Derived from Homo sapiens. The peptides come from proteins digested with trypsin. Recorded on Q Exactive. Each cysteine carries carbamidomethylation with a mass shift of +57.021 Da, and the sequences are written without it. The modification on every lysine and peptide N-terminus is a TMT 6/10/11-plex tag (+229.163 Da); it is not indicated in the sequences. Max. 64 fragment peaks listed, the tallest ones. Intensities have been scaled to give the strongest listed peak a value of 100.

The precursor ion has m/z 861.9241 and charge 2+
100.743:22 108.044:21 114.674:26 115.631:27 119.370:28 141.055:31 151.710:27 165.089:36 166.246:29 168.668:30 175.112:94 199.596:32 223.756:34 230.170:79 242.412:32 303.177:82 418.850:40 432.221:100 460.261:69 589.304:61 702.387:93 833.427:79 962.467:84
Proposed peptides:
* TEELMELTDEQR (prob. 99%)
Modified residues: only the fixed ones; Matched intensity: 56%; Bond coverage: 7 of 11; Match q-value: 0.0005; Protein match: Ubiquitin carboxyl-terminal hydrolase 47 (USP47, Q96K76); Neutral mass: 1721.834 Da
Explained peaks:
| m/z | ion |
|---|---|
| 230.170 | cleaved tag |
| 303.177 | y2 |
| 432.221 | y3 |
| 460.261 | b2 |
| 589.304 | b3 |
| 702.387 | b4 |
| 833.427 | b5 |
| 962.467 | b6 |